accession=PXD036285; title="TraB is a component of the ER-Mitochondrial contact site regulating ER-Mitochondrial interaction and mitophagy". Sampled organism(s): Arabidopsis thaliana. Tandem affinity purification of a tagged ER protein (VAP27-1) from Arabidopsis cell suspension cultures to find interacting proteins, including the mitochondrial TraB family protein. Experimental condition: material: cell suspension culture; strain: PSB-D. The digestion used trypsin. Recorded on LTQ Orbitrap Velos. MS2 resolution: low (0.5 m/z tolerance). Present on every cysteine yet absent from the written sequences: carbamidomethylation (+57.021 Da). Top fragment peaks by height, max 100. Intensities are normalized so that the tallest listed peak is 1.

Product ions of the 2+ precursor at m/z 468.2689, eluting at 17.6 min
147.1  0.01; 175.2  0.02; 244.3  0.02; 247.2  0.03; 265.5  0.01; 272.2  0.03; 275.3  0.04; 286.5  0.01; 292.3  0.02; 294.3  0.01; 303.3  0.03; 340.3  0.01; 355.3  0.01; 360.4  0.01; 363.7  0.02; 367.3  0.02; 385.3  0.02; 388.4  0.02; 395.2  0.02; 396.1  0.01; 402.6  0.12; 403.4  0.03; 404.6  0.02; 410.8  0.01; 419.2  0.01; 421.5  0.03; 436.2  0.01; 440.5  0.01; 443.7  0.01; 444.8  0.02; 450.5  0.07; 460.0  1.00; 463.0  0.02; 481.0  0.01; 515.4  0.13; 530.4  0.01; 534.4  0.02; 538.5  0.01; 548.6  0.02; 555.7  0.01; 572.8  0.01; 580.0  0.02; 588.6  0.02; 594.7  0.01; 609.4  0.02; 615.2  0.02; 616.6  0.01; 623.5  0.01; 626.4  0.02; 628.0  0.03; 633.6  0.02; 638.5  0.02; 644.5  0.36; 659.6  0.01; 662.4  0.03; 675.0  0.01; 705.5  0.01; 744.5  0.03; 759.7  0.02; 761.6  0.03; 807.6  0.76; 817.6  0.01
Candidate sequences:
  KYELVQR [99%]
Modifications: none
Molecular formula: C42H70N12O12
Monoisotopic mass: 934.5236 Da
Mass error: -0.4 ppm
Share of listed intensity explained: 46%
Backbone bonds with an ion: 6 of 6
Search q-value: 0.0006
Taxon: Arabidopsis thaliana
Observed mass: 934.523 Da
Order not fixed by the main ion series: none
Peak annotations: [(275.3, "b2-NH3+"), (292.3, "b2+"), (303.3, "y2+"), (402.6, "y3+"), (421.5, "b3+"), (515.4, "y4+"), (534.4, "b4+"), (633.6, "b5+"), (644.5, "y5+"), (744.5, "b6-NH3+"), (761.6, "b6+"), (807.6, "y6+")]